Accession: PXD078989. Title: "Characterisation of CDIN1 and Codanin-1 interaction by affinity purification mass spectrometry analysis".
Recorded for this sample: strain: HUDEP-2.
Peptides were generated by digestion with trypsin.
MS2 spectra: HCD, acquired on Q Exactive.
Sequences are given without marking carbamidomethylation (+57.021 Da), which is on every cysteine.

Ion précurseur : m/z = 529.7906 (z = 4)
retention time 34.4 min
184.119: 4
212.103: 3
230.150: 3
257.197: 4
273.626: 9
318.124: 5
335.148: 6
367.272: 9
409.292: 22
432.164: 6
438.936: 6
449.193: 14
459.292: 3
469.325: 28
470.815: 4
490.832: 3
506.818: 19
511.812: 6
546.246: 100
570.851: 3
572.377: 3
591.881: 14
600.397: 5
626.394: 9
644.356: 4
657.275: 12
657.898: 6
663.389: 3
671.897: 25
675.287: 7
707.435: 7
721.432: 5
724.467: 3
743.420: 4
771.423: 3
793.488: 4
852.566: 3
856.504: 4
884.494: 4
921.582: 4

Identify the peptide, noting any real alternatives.
TTKKIVLRLECVEPNCR
Chance of being right: 0.99

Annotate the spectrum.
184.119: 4 n/a
212.103: 3 internal-PN
230.150: 3 b4²⁺
257.197: 4 internal-KK
273.626: 9 y4²⁺
318.124: 5 y2-NH3
335.148: 6 y2
367.272: 9 n/a
409.292: 22 n/a
432.164: 6 y3-NH3
438.936: 6 n/a
449.193: 14 y3
459.292: 3 b4
469.325: 28 n/a
470.815: 4 b8²⁺
490.832: 3 n/a
506.818: 19 n/a
511.812: 6 n/a
546.246: 100 y4
570.851: 3 n/a
572.377: 3 b5
591.881: 14 b10²⁺
600.397: 5 n/a
626.394: 9 n/a
644.356: 4 n/a
657.275: 12 y5-H2O
657.898: 6 n/a
663.389: 3 b11-NH3²⁺
671.897: 25 b11²⁺
675.287: 7 y5
707.435: 7 n/a
721.432: 5 b12²⁺
724.467: 3 n/a
743.420: 4 n/a
771.423: 3 n/a
793.488: 4 n/a
852.566: 3 n/a
856.504: 4 n/a
884.494: 4 n/a
921.582: 4 n/a